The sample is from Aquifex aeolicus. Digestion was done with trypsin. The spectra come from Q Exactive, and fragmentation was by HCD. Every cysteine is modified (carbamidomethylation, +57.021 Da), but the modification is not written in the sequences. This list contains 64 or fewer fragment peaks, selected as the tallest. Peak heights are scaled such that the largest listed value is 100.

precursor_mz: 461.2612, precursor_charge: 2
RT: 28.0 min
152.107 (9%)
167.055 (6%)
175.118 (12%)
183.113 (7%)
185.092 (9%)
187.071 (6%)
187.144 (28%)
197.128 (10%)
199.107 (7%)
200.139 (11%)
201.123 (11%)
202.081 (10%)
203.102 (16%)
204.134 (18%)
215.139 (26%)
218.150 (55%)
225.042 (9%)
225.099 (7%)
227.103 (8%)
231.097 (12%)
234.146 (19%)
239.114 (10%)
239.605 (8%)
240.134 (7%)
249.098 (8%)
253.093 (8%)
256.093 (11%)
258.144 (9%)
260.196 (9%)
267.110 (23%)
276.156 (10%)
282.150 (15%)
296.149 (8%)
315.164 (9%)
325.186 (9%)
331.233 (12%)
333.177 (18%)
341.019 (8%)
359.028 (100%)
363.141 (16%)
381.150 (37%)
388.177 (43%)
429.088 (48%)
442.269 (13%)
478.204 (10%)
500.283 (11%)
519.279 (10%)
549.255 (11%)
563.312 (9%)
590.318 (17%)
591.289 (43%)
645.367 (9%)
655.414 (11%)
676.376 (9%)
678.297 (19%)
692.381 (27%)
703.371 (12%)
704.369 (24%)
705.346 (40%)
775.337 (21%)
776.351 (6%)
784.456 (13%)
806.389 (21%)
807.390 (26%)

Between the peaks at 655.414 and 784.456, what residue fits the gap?
The distance between the peaks is 129.042, which fits the residue mass of glutamate (E), 129.043.

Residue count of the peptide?
Number of residues: 8.

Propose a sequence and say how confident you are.
HENPLIAK
Confidence: 0.99
Other contenders: n/a

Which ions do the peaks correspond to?
218.150: y2
331.233: y3
655.414: y6
784.456: y7
267.110: b2
381.150: b3
478.204: b4
239.605: b4(2+)
591.289: b5
296.149: b5(2+)
704.369: b6
200.139: y2-18
201.123: y2-17
249.098: b2-18
363.141: b3-18
239.114: a2
676.376: a6
325.186: internal NPL

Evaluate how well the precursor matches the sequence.
The calculated value is m/z 461.2613, and the resulting error is -0.1 ppm.

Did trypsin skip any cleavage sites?
The peptide contains none.

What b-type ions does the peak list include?
b2, b3, b4, b5 and b6.

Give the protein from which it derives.
Fumarate hydratase (Fumarase) (fumB, O67654), residues 216 to 223.